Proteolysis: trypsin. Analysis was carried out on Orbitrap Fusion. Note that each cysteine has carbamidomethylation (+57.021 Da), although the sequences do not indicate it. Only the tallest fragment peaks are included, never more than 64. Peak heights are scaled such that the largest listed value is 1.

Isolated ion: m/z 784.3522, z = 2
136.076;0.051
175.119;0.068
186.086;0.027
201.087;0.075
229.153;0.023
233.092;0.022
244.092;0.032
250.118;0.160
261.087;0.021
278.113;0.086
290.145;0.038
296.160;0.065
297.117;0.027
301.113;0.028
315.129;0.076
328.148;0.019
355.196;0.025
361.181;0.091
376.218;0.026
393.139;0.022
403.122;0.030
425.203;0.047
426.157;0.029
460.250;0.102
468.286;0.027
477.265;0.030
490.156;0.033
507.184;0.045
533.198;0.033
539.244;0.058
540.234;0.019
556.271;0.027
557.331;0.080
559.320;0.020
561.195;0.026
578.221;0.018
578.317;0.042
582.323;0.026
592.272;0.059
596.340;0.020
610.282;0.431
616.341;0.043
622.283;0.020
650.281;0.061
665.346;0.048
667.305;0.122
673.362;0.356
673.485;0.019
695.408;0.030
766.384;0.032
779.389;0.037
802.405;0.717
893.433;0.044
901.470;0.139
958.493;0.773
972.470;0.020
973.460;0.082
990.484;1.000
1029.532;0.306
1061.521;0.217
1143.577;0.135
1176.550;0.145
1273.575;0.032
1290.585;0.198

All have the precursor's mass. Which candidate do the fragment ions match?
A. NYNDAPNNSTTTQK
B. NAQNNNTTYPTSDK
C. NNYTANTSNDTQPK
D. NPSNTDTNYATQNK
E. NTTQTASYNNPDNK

A fits best.

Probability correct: 99%
Peak assignments:
- y3, 376.218
- y4, 477.265
- y5, 578.317
- y6, 665.346
- y7, 779.389
- y8, 893.433
- y9, 990.484
- y10, 1061.521
- y11, 1176.550
- y12, 1290.585
- b2, 278.113
- b4, 507.184
- b5, 578.221
- y9-H2O, 972.470
- y9-NH3, 973.460
- y12-NH3, 1273.575
- b2-NH3, 261.087
- b4-NH3, 490.156
- b5-NH3, 561.195
- a2, 250.118
- int. NDA, 301.113
- int. YND, 393.139
- Y immonium, 136.076